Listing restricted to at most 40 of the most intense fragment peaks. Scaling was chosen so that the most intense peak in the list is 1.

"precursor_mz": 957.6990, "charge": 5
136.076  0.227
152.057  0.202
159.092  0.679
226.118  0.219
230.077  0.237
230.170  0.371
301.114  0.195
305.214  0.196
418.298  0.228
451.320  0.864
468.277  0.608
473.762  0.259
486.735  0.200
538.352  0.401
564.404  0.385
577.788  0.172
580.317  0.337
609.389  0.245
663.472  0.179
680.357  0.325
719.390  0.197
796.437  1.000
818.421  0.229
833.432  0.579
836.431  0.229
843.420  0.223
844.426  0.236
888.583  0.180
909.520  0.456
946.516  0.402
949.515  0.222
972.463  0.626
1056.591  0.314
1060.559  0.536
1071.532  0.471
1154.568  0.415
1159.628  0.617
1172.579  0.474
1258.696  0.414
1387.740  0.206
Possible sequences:
- (tmtpro)-EDVSTLIGDDLASC(cam)K(tmtpro)DETDESSK(tmtpro)EETEPQVLK(tmtpro) (confidence 60%)
Precursor neutral mass: 4783.459 Da
Labelled peaks: intact tag 305.214 | y1+ 451.320 | y2+ 564.404 | y3+ 663.472 | b5-H2O+ 818.421 | b5+ 836.431 | y5+ 888.583 | b6+ 949.515 | y13++ 1056.591

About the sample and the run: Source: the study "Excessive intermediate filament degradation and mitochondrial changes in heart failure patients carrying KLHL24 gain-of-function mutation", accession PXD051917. Sampled organism(s): Homo sapiens. The protease used was trypsin. Instrument and fragmentation method: Orbitrap Exploris 480, HCD.